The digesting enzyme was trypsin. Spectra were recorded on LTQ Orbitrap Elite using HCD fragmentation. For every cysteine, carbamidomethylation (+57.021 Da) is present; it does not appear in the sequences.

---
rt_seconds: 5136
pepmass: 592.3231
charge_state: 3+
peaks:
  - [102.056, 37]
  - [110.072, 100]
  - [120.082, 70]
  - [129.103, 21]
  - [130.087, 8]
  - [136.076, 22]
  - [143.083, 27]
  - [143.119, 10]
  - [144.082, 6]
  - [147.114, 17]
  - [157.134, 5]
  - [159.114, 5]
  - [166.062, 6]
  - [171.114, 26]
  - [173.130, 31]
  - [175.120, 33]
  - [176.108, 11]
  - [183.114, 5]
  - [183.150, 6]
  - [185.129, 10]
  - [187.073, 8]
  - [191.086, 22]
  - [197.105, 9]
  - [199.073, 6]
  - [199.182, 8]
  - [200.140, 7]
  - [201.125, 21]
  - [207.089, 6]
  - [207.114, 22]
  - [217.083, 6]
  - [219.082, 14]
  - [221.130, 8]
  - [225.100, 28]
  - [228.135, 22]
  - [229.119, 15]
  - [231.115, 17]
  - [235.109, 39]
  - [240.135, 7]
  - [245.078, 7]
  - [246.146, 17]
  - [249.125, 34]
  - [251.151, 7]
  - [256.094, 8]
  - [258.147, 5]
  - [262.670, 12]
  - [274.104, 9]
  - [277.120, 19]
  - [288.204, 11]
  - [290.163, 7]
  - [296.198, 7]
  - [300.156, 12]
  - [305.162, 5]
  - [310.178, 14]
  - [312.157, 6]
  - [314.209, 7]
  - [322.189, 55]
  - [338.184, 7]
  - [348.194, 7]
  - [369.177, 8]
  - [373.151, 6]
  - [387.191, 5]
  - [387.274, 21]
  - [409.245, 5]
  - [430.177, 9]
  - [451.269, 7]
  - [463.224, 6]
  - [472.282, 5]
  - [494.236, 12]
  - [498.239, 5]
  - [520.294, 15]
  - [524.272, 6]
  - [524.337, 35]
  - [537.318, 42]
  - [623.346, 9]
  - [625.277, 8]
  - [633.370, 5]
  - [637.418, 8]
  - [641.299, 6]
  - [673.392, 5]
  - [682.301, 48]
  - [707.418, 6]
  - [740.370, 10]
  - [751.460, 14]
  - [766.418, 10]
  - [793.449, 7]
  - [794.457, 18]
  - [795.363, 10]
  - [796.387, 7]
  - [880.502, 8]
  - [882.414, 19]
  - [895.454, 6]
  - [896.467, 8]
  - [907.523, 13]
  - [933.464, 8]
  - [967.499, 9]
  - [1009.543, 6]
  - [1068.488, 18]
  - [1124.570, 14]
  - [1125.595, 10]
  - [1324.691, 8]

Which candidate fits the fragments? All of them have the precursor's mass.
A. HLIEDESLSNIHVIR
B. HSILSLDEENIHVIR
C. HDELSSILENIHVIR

Choice B, HSILSLDEENIHVIR.

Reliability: very high
Annotation: {"102.056": "imm E", "110.072": "imm H", "175.120": "y(1)", "197.105": "a(2)", "207.089": "b(2)-H2O", "225.100": "b(2)", "262.670": "y(4) 2+", "288.204": "y(2)", "296.198": "internal SIL-H2O", "314.209": "internal SIL", "338.184": "b(3)", "387.274": "y(3)", "451.269": "b(4)", "520.294": "b(5)-H2O", "524.337": "y(4)", "633.370": "b(6)-H2O", "637.418": "y(5)", "751.460": "y(6)", "766.418": "b(7)", "880.502": "y(7)", "895.454": "b(8)", "1009.543": "y(8)", "1124.570": "y(9)", "1324.691": "y(11)"}
Looks chimeric with: LGESLGMGDFR [z=2] - b(2) 171.114, b(3) 300.156, y(2) 322.189, b(4) 387.191, y(4) 494.236, y(5) 625.277, y(6) 682.301, y(8) 882.414, y(10) 1068.488